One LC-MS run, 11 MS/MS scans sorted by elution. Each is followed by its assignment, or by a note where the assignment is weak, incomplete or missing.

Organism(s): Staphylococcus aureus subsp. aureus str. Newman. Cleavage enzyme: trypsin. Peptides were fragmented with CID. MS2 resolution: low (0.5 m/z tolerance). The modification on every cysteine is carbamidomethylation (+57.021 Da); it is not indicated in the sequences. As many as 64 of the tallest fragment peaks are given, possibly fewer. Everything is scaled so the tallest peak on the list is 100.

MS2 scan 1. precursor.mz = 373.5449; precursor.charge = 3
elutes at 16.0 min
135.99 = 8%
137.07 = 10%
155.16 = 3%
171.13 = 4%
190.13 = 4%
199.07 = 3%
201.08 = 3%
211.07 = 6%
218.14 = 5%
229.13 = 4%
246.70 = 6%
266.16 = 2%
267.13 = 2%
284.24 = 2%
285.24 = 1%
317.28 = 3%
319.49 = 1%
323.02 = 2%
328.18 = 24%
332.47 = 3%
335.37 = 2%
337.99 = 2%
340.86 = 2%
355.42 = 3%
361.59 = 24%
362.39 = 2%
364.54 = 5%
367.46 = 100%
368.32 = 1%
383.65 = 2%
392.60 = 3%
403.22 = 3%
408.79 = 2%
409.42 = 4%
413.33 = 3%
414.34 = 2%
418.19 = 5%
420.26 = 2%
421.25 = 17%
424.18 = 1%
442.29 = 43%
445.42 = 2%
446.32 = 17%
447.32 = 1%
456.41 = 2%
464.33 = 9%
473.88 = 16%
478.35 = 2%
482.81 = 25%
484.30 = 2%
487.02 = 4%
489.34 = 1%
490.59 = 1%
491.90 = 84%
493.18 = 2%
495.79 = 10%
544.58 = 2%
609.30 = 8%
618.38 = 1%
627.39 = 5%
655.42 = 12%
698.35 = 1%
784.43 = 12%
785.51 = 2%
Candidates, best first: {"K(+8)VVEYAHEK(+8)": "99%"}
PTMs: a heavy SILAC label on K1 and a heavy SILAC label on K9 | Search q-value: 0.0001 | Measured neutral mass: 1117.613 Da | Residues whose order the peaks leave open: none
Peak labels: 367.46 precursor-H2O^3+, 491.90 y8^2+, 442.29 y7^2+, 482.81 b8^2+ or y8-H2O^2+, 328.18 y5^2+, 421.25 y3, 446.32 b4-H2O, 473.88 b8-H2O^2+, 655.42 y5, 784.43 y6, 137.07 y1-H2O, 464.33 b4, 609.30 b5-H2O, 246.70 y4^2+, 218.14 b2-H2O, 418.19 b7^2+, 627.39 b5, 317.28 b3-H2O, 155.16 y1, 403.22 y3-H2O, 284.24 y2, 266.16 y2-H2O, 785.51 y6 isotope

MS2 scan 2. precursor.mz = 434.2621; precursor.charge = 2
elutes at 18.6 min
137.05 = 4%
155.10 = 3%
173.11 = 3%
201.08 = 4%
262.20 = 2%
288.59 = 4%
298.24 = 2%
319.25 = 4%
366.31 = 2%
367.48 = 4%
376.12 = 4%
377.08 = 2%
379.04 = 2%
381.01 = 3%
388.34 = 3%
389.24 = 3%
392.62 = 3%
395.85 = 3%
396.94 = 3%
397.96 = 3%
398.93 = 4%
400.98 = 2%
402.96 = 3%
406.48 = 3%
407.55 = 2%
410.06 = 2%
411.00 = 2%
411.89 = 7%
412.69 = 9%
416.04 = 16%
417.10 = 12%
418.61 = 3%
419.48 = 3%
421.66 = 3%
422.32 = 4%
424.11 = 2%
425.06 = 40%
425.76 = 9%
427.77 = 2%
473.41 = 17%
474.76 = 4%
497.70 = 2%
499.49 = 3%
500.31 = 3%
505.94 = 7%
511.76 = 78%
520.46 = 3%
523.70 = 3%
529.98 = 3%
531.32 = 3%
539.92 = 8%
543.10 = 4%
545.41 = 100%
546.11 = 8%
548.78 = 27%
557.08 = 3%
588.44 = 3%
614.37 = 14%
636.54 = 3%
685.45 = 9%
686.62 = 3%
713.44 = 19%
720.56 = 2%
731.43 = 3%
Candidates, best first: {"R(+10)LYGNVK(+8)": "70%"}
Measured neutral mass: 866.510 Da
Peak labels: 713.44 b6, 614.37 b5, 685.45 a6, 500.31 b4, 155.10 y1, 588.44 y5, 262.20 b2-H2O

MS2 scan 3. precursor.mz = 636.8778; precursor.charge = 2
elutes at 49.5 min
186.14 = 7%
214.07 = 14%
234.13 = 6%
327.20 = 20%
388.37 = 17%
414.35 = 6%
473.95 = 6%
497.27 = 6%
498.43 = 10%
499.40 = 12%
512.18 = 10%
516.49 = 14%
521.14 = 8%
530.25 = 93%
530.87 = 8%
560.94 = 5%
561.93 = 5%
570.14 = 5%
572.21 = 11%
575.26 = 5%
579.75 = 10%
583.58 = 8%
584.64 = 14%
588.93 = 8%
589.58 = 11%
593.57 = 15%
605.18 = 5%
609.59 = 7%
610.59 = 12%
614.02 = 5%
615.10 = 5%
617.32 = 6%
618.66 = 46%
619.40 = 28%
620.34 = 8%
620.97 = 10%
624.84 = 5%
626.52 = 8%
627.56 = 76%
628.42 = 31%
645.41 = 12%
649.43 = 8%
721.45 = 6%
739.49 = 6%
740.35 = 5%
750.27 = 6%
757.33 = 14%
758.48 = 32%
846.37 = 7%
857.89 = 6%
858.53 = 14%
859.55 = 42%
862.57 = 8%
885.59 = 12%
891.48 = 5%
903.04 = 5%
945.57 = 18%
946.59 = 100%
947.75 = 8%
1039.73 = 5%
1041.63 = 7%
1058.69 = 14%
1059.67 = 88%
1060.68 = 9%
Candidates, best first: {"NVLSTLEQPK(+8)K(+8)": "99%"}
PTMs: a heavy SILAC label on K10 and a heavy SILAC label on K11 | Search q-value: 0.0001 | Measured neutral mass: 1271.741 Da | Residues whose order the peaks leave open: N1-V2, P9-K11
Peak labels: 946.59 y8, 530.25 y9^2+, 1059.67 y9, 627.56 precursor-H2O^2+, 859.55 y7, 758.48 y6, 327.20 b3, 388.37 y3, 757.33 b7, 214.07 b2, 516.49 y4, 645.41 y5, 499.40 y4-NH3, 885.59 b8, 498.43 y4-H2O or b5-NH3, 1060.68 y9 isotope, 947.75 y8 isotope, 1041.63 y9-H2O, 186.14 a2, 473.95 y8^2+, 739.49 b7-H2O, 497.27 b5-H2O, 414.35 b4

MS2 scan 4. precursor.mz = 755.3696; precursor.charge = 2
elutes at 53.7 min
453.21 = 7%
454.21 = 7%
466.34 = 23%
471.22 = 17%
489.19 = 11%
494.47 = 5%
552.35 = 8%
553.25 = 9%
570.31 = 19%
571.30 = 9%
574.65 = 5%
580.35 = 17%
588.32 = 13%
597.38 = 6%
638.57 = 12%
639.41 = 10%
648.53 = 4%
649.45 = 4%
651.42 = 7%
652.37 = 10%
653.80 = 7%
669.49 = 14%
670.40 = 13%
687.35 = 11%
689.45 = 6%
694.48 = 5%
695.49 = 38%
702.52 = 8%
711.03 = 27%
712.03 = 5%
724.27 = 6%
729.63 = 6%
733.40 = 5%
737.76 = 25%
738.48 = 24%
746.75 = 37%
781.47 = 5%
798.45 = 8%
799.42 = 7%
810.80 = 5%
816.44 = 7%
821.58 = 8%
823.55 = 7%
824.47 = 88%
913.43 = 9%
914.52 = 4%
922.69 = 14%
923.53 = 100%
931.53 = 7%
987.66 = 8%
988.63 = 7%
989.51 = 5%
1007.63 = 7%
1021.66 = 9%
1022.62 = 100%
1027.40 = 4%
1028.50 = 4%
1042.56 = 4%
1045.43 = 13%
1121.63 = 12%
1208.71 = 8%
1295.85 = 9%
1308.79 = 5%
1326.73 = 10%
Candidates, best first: {"K(+8)AFIESHWGNQNA": "85%"}
PTMs: a heavy SILAC label on K1 | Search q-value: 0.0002 | Measured neutral mass: 1508.725 Da | Residues whose order the peaks leave open: A2-I4, S6-H7, G9-N12
Peak labels: 746.75 precursor-H2O^2+, 711.03 b12^2+, 580.35 b5-NH3, 687.35 y12^2+, 913.43 y8, 821.58 b7, 1007.63 b8, 689.45 y6, 597.38 b5, 914.52 y8 isotope, 1042.56 y9

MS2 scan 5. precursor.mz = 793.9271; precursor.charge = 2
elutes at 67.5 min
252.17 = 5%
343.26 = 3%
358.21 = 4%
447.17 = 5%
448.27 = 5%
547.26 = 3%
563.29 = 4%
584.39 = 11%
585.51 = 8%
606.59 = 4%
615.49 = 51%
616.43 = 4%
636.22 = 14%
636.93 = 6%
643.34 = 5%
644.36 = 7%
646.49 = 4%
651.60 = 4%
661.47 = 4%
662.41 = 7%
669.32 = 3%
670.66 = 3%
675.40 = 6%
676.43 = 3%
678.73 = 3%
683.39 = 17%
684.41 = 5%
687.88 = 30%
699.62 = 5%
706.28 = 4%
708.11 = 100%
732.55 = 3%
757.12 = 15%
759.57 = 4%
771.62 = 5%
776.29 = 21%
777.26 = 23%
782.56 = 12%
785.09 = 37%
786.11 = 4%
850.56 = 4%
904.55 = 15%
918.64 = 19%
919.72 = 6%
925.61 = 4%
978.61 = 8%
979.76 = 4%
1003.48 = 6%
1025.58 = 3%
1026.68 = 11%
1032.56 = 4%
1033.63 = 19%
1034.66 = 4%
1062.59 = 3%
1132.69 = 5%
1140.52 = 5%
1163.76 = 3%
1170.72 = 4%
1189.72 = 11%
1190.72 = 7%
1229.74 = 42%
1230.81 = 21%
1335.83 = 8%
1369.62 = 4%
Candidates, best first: {"VNALYTNQNIITSK(+8)": "45%", "VNAIYTNQNIITSK(+8)": "45%"}
Measured neutral mass: 1585.840 Da
Peak labels, assuming the first: 785.09 precursor-H2O^2+, 687.88 y12^2+, 776.29 b7, 683.39 y6, 904.55 b8, 1026.68 y9, 1189.72 y10, 662.41 b6, 1190.72 y10 isotope, 644.36 b6-H2O, 684.41 y6 isotope, 925.61 y8, 759.57 b7-NH3, 343.26 y3

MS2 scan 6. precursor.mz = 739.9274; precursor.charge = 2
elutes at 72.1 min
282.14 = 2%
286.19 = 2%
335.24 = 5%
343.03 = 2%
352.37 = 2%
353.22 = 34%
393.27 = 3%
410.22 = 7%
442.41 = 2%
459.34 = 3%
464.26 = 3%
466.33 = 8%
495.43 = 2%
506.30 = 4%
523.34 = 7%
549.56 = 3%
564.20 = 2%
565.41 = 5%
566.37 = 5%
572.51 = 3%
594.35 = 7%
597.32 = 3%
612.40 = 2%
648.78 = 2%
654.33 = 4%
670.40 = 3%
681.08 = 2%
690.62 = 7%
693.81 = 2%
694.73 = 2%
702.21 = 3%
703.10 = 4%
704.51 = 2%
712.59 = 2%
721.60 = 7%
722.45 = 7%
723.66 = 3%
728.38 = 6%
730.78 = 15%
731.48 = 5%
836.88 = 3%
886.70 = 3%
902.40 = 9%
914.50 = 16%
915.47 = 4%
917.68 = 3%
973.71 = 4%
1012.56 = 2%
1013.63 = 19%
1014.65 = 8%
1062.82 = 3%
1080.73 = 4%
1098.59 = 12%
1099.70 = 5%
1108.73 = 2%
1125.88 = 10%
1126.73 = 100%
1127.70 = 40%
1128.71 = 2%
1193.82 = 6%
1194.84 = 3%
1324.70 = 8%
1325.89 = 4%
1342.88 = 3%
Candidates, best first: {"VWIYR(+10)GEVLPTK(+8)": "99%"}
PTMs: a heavy SILAC label on R5 and a heavy SILAC label on K12 | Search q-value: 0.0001 | Measured neutral mass: 1477.840 Da | Residues whose order the peaks leave open: V1-W2, G6-E7, P10-T11
Peak labels: 1126.73 b9, 1127.70 b9 isotope, 353.22 y3, 1013.63 b8, 914.50 b7, 730.78 precursor-H2O^2+, 1098.59 a9, 1324.70 b11, 466.33 y4, 1014.65 b8 isotope, 728.38 b5, 1193.82 y10, 565.41 y5, 335.24 y3-H2O, 1325.89 b11 isotope, 915.47 b7 isotope, 1080.73 y9, 1194.84 y10 isotope, 459.34 y8^2+, 917.68 y8, 1108.73 b9-H2O, 286.19 b2

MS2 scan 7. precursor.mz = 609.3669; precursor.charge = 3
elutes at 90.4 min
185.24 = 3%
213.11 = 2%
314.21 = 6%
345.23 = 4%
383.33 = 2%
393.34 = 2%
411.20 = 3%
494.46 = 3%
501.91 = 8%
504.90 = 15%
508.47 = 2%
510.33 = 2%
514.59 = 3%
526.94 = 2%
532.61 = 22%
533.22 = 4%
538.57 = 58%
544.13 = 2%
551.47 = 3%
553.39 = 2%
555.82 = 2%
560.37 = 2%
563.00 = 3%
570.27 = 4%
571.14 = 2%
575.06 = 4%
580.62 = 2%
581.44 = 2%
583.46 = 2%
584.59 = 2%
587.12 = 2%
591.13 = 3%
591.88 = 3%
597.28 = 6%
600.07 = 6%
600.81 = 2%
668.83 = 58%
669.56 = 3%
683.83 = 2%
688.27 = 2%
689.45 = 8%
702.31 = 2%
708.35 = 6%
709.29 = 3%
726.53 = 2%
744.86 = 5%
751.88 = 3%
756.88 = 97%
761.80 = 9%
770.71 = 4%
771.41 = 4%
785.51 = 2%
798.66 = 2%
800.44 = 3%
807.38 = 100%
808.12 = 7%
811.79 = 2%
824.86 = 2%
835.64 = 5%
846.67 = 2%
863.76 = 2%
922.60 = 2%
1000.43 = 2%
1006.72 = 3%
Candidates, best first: {"VITPELNGSILPGITR(+10)K(+8)": "90%"}
PTMs: a heavy SILAC label on R16 and a heavy SILAC label on K17 | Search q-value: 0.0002 | Measured neutral mass: 1825.079 Da | Residues whose order the peaks leave open: V1-I2, E5-G8, S9-L11, P12-K17
Peak labels: 807.38 y15^2+, 756.88 y14^2+, 538.57 y15^3+, 532.61 y15-H2O^3+, 689.45 y6, 501.91 y9^2+, 314.21 b3, 708.35 y13^2+, 411.20 b4, 185.24 a2, 213.11 b2, 785.51 y7-NH3

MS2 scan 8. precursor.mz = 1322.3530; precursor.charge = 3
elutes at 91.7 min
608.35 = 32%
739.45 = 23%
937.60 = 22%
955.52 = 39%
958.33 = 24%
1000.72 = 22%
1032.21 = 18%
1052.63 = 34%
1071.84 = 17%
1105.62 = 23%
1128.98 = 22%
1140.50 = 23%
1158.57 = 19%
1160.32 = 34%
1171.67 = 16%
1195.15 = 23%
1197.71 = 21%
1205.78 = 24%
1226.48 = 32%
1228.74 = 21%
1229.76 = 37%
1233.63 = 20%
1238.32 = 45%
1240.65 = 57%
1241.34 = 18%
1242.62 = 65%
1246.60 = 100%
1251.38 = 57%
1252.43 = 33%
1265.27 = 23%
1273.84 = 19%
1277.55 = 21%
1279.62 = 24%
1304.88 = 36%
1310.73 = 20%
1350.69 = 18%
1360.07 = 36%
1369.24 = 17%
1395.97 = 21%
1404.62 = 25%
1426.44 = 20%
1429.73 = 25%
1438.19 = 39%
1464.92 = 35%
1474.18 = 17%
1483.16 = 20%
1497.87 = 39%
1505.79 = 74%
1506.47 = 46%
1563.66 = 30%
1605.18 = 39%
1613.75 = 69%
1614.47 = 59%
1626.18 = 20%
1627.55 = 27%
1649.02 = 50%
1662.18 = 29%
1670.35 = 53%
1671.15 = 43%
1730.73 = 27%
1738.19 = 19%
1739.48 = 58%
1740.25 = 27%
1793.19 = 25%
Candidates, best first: {"EVFIHLTDK(+8)SETIR(+10)PELSNASDK(+8)VASASSLSQDEVK(+8)": "90%"}
PTMs: a heavy SILAC label on K9, a heavy SILAC label on R14, a heavy SILAC label on K23 and a heavy SILAC label on K36 | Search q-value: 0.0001 | Measured neutral mass: 3964.037 Da | Residues whose order the peaks leave open: E1-V2, I4-L6, S10-N19, A20-D22, K23-V24, S28-D33, V35-K36
Peak labels: 1246.60 y34^3+, 1505.79 y28^2+, 1613.75 y30^2+, 1251.38 b22^2+, 1670.35 y31^2+ or b31^2+, 1238.32 b34^3+, 955.52 b8, 1438.19 y27^2+, 1229.76 y12, 1360.07 b24-H2O^2+, 1464.92 y14, 1563.66 y29^2+, 1404.62 b25^2+, 1279.62 y24^2+ or y35^3+, 1105.62 b19-H2O^2+, 739.45 b6, 1195.15 b33^3+, 1000.72 y9, 937.60 b8-H2O, 1197.71 y33^3+, 1158.57 y11, 1738.19 y17, 1071.84 y10

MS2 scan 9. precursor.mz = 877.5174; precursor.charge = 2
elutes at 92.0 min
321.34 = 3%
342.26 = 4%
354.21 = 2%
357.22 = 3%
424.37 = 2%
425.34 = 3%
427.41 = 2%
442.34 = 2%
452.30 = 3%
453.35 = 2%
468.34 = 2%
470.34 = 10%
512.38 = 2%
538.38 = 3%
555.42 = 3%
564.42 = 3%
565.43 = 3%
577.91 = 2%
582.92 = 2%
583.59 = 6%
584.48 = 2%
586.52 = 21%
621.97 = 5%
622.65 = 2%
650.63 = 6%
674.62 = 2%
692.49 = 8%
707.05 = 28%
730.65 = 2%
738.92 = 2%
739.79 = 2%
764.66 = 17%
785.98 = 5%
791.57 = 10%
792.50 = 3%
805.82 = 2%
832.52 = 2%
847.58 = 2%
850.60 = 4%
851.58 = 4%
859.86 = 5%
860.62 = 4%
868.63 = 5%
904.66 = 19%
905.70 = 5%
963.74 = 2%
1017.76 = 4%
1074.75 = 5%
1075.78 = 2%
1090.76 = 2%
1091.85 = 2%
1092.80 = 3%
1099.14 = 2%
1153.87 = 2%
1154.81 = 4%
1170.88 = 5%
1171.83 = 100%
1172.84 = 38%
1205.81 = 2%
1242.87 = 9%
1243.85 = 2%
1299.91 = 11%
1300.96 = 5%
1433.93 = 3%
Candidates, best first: {"LLDLGAPGIIVQNEK(+8)R(+10)": "99%"}
PTMs: a heavy SILAC label on K15 and a heavy SILAC label on R16 | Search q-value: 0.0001 | Measured neutral mass: 1753.020 Da | Residues whose order the peaks leave open: N13-E14, K15-R16
Peak labels: 1171.83 y10, 1172.84 y10 isotope, 707.05 y13^2+, 586.52 y10^2+, 904.66 y7, 764.66 y14^2+, 1299.91 y12, 791.57 y6, 1242.87 y11, 692.49 y5, 650.63 y12^2+, 583.59 b6, 1074.75 y9, 1300.96 y12 isotope, 868.63 precursor-H2O^2+, 905.70 y7 isotope, 621.97 y11^2+, 850.60 b9, 1017.76 y8, 342.26 b3, 1154.81 y10-NH3, 792.50 y6 isotope, 1433.93 b14, 321.34 y2, 564.42 y4, 555.42 a6, 832.52 b9-H2O, 512.38 b5, 584.48 b6 isotope, 1243.85 y11 isotope, 1075.78 y9 isotope, 963.74 b10

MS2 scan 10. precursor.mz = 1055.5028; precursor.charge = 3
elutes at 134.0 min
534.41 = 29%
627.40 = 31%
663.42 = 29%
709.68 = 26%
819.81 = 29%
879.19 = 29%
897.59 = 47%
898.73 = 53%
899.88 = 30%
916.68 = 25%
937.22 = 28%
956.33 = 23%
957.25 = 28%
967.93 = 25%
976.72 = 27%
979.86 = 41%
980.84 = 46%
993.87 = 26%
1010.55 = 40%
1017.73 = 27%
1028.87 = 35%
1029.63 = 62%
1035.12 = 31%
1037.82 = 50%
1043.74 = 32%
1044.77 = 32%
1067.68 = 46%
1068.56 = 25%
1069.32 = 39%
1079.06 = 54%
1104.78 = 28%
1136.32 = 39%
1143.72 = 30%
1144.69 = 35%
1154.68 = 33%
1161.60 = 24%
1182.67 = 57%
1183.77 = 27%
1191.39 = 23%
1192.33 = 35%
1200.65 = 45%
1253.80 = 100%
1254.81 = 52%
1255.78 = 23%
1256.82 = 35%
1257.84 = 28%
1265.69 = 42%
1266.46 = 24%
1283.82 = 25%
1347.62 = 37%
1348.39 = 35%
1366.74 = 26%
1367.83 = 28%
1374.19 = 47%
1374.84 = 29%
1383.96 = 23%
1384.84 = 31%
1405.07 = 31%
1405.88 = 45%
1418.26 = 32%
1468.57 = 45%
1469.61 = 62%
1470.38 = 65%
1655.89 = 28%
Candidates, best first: {"LIEDYMQDVKGDEN(deam)FIADGLSFEQMKK": "85%"}
PTMs: deamidation on N14 | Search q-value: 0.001 | Measured neutral mass: 3163.487 Da | Residues whose order the peaks leave open: Y5-M6, Q7-D8, K10-G11, D12-F15, S21-F22, Q24-K27
Peak labels: 1253.80 y11, 1029.63 y18^2+, 1469.61 y25^2+, 1182.67 y10, 1079.06 y19^2+, 1254.81 y11 isotope, 897.59 y7, 1067.68 y9, 1200.65 y21^2+, 1010.55 y8, 1347.62 y23^2+, 1405.07 y24^2+, 627.40 y11^2+, 663.42 y5, 534.41 y4, 937.22 y16^2+, 1183.77 y10 isotope, 1366.74 y12, 1068.56 y9 isotope

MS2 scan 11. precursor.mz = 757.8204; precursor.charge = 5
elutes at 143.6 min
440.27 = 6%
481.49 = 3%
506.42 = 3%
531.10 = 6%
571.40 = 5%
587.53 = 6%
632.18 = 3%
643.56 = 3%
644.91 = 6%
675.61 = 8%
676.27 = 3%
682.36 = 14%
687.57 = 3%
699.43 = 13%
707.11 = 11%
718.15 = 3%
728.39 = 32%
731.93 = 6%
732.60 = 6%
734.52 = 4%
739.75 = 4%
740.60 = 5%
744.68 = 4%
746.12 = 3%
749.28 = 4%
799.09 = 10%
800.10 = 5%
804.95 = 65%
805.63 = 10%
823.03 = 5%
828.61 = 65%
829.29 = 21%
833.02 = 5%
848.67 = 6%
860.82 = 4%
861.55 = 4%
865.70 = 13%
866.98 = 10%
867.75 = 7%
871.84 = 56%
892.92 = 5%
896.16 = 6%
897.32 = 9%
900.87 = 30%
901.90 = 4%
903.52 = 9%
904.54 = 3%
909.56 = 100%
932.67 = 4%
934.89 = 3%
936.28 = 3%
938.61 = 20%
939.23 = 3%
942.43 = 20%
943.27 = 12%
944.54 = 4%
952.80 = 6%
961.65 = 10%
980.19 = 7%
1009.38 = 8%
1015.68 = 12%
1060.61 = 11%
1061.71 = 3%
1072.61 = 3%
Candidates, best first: {"EAQEIYNIVLEAETSAIQAIK(+8)PGIPLK(+8)DIDHIAR(+10)": "85%"}
PTMs: a heavy SILAC label on K21, a heavy SILAC label on K27 and a heavy SILAC label on R34 | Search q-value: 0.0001 | Measured neutral mass: 3784.066 Da | Residues whose order the peaks leave open: E1-I5, Y6-I8, E13-T14, A16-D30, H31-R34
Peak labels: 909.56 y25^3+, 828.61 y23^3+, 804.95 y22^3+, 871.84 y24^3+, 728.39 y20^3+, 942.43 y26^3+, 699.43 y19^3+, 1060.61 b9, 961.65 b8, 571.40 b5, 506.42 y4, 1061.71 b9 isotope